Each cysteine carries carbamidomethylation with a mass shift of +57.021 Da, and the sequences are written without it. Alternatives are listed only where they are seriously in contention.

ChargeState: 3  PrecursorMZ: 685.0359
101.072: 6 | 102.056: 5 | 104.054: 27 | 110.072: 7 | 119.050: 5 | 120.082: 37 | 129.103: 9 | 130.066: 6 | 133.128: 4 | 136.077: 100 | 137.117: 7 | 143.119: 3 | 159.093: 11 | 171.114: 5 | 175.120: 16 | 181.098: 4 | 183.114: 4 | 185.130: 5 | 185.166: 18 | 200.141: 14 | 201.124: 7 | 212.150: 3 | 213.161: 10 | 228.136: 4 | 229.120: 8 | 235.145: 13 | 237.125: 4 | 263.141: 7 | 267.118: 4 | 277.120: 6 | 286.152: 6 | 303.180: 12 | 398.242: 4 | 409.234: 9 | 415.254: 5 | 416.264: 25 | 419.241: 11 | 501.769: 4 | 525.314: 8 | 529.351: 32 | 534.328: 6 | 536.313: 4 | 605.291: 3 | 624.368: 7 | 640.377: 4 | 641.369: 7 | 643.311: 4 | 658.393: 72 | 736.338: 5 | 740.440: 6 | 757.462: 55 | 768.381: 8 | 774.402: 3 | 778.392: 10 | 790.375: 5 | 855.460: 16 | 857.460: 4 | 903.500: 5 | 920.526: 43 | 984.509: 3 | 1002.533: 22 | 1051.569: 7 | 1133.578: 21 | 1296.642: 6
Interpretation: VINAKDVDFMYVELIQR (confident, 99%)
Modifications: none
Theoretical neutral mass: 2052.0714 Da
Precursor mass error: +7.0 ppm
Protein match: DNA-dependent protein kinase catalytic subunit (PRKDC, P78527)
Residues: 375-391
Organism: Homo sapiens
Precursor neutral mass: 2052.086 Da
Stretches of unproven order: V1-I2, N3-A4, K5-D6
Peak annotations: 136.08: imm(Y); 658.39: y5; 757.46: y6; 920.53: y7; 120.08: imm(F); 529.35: y4; 104.05: imm(M); 416.26: y3; 1002.53: b9; 1133.58: b10; 185.17: a2; 855.46: b8; 175.12: y1; 200.14: internal AK; 235.15: internal YV-28; 303.18: y2; 213.16: b2; 229.12: internal VE; 1051.57: y8; 641.37: b6; 263.14: internal YV; 201.12: internal VE-28; 1296.64: b11; 101.07: imm(Q); 286.15: y2-17; 740.44: b7; 102.06: imm(E); 903.50: y7-17; 228.14: internal IN; 398.24: b4; 501.77: b9(2+); 640.38: y5-18

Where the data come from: The material is from Homo sapiens. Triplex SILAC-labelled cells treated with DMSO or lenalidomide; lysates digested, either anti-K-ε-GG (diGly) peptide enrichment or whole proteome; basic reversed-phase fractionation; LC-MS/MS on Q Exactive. Sample details: extract: whole proteome; method: triplex SILAC (light/medium/heavy), basic reversed-phase fractionation, Q Exactive; silac mix: light DMSO, medium lenalidomide 1 uM, heavy lenalidomide 10 uM; fraction: 19. Peptides were produced with trypsin as the protease. Fragmentation method: HCD.